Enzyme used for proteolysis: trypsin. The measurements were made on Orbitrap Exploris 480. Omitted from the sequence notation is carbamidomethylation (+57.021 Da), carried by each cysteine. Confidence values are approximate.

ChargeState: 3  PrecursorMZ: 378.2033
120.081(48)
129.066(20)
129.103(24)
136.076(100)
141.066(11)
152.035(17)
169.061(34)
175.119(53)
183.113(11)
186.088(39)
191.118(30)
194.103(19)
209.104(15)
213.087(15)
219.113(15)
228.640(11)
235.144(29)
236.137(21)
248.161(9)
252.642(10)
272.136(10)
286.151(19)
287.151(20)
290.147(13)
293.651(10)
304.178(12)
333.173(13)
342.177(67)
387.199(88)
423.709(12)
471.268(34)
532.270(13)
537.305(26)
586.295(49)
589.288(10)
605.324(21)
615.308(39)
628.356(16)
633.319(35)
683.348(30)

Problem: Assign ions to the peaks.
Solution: 175.119 y1+ +R; 290.147 y2+ +D; 387.199 y3+ +P; 194.103 y3++; 304.178 b2+ +FR; 532.270 b4+ +PM; 633.319 b5+ +T; 272.136 y2-H2O+; 287.151 b2-NH3+; 615.308 b5-H2O+; 605.324 a5+; 120.081 imm. F

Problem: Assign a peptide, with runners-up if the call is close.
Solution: FRPMTLPDR, probability 0.99

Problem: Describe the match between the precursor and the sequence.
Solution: Against the calculated m/z of 378.2026, the error is +1.9 ppm.